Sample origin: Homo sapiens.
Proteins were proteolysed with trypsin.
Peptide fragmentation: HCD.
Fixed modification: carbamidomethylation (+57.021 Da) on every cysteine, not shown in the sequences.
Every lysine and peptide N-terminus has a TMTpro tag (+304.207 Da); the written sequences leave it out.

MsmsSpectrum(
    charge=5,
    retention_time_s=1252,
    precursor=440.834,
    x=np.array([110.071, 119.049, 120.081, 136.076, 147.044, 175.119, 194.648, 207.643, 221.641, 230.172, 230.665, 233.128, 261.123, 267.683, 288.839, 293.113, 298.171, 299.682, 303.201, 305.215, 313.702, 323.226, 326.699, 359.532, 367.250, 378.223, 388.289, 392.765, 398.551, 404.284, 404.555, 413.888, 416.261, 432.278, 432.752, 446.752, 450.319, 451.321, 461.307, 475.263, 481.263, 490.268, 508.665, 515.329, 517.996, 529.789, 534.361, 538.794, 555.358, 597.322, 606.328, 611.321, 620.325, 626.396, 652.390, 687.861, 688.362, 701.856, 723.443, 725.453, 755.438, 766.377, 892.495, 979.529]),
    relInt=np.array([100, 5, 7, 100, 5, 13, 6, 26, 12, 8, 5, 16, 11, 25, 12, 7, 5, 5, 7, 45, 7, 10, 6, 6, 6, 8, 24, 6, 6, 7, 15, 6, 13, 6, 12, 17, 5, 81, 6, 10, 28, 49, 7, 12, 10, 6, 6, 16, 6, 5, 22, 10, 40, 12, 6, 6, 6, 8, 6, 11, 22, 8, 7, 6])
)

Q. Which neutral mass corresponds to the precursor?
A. Using (m/z − 1.00728) × 5, the mass is 2199.134 Da.

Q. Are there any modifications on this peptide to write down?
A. Yes, the peptide is modified: oxidation on M12.

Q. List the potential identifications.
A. HLAEHSPYYEAM(ox)K
ID confidence: 99%

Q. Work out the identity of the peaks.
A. immonium Y = 136.076; immonium H = 110.071; y1+ = 451.321; b6++ = 490.268; intact tag = 305.215; b8++ = 620.325; b6-H2O++ = 481.263; y2-CH4SO++ = 267.683; b4+ = 755.438; b5++ = 446.752; int(PY-CO) = 233.128; b7++ = 538.794; b1++ = 221.641; b3+ = 626.396; int(PY) = 261.123; b4++ = 378.223; b9++ = 701.856; b10++ = 766.377; int(YE) = 293.113; b3++ = 313.702; b5+ = 892.495; b7+++ = 359.532; b7-H2O++ = 529.789; y2-CH4SO+ = 534.361; b8+++ = 413.888; b6+ = 979.529; b2+ = 555.358; b5+++ = 298.171; y2++ = 299.682

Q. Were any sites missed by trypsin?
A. None present.